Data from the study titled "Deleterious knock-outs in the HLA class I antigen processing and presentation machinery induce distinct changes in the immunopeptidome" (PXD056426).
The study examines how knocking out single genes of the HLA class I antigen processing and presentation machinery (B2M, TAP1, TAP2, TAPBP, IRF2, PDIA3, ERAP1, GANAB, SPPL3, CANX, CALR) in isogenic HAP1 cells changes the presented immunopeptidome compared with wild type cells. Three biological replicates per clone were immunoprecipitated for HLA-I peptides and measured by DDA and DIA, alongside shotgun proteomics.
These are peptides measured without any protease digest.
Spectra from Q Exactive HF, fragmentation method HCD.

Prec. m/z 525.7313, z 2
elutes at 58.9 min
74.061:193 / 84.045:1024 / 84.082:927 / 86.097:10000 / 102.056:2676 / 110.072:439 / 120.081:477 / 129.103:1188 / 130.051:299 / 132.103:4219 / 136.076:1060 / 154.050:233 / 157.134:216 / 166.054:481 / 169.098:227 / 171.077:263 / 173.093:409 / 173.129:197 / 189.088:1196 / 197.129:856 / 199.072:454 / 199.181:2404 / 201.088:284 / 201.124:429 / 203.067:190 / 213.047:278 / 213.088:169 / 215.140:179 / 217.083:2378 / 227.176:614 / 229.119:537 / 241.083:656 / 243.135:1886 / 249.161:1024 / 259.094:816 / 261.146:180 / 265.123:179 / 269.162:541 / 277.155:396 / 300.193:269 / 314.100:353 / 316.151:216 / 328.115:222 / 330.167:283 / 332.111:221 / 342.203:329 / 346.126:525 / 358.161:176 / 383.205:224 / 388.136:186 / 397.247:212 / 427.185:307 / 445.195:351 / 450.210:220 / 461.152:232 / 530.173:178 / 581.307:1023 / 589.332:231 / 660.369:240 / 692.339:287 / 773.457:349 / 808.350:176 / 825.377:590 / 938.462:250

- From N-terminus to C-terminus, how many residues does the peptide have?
  9 amino acid residues.

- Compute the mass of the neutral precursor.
  Mass (neutral) 1049.448 Da, computed as (m/z − 1.00728) × 2.

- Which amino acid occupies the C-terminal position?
  Leucine or isoleucine, i.e. L/I.

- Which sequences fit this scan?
  1. SEIDSEEEL (confidence 0.99)

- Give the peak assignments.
  86.097 Imm-L/I, 132.103 y1, 102.056 Imm-E, 217.083 b2, 243.135 y2-H2O, 189.088 a2, 84.045 Imm-E-H2O, 259.094 int EE, 241.083 int EE-H2O, 229.119 int ID, 346.126 int SEE, 199.072 b2-H2O, 201.124 int ID-CO, 314.100 int DSE-H2O, 445.195 b4, 427.185 b4-H2O, 330.167 b3, 461.152 int DSEE, 328.115 int SEE-H2O, 332.111 int DSE, 316.151 int IDS, 203.067 int DS, 388.136 int EEE, 261.146 y2, 358.161 int EID
Further peaks fit a co-eluting peptide: LLDEPTNHL, 2+, precursor 526.28. Ions: 227.176 b2, 269.162 y2, 342.203 b3, 383.205 y3, 581.307 y5, 825.377 y7, 938.462 y8